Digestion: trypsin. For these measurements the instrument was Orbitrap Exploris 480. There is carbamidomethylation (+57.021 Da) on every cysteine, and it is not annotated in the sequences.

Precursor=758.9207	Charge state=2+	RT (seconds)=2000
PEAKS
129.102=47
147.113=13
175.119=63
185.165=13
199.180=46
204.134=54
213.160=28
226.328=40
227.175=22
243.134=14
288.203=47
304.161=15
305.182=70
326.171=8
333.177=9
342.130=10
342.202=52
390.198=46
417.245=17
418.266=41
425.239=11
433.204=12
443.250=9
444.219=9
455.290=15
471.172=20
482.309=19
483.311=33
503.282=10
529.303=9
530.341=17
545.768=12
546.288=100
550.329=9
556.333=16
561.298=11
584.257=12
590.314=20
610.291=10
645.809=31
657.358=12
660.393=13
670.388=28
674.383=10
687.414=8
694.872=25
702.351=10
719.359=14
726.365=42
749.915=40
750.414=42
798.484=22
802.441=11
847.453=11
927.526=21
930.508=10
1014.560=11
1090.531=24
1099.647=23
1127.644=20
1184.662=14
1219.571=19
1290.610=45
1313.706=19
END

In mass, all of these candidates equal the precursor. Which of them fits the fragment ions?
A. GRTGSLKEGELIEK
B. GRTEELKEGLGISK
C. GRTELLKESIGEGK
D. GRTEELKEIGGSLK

C, GRTELLKESIGEGK. Looking at matched b and y ions, we get 1 for A, 2 for B, 17 for C and 2 for D.

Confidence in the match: 0.99
Fragment assignments: y1-H2O 129.102, y1 147.113, y2 204.134, y3 333.177, y4 390.198, b4 444.219, y5 503.282, y6 590.314, b12^2+ 657.358, b6 670.388, y7 719.359, precursor-H2O^2+ 749.915, precursor-NH3^2+ 750.414, b7 798.484, y8 847.453, b8 927.526, b9 1014.560, a10 1099.647, b10 1127.644, b11 1184.662, b12 1313.706